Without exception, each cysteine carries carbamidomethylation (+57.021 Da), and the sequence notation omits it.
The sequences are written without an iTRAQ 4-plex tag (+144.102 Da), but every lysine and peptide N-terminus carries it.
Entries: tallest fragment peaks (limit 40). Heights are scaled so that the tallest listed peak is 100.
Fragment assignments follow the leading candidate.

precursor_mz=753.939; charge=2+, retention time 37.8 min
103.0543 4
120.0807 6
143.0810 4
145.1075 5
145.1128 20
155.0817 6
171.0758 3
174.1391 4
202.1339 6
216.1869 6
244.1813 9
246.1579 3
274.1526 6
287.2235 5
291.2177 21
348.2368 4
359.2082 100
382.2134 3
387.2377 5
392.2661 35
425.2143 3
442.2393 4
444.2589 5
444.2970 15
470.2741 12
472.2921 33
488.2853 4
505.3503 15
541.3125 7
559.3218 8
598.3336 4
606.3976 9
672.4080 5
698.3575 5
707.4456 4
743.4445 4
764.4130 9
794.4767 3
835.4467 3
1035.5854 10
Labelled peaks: 291.2177 [y1 +K] | 392.2661 [y2 +T] | 505.3503 [y3 +L] | 606.3976 [y4 +T] | 707.4456 [y5 +T] | 794.4767 [y6 +S] | 1035.5854 [y9 +PGS] | 244.1813 [b1 +V] | 359.2082 [b2 +D] | 472.2921 [b3 +L] | 216.1869 [a1] | 444.2970 [a3] | 155.0817 [PG internal]
Best candidate: VDLPGSSTTLTK - high, 99%
Molecular formula: C60[13C]6H115N15[15N]2O22
Matched intensity: 64%
Bond coverage: 9 of 11
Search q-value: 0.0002
From protein: Sorbin and SH3 domain-containing protein 2 (SORBS2, O94875)
Residues: 282-293
Residues whose order the peaks leave open: P4-S6

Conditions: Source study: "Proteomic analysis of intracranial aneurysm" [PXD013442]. Sample species: Homo sapiens. Recorded for this sample: material: brain vessel tissue; groups in itraq mix: control and three intracranial aneurysm subgroups (pooled). Cleavage enzyme: trypsin. How were the spectra acquired? On LTQ Orbitrap, using HCD.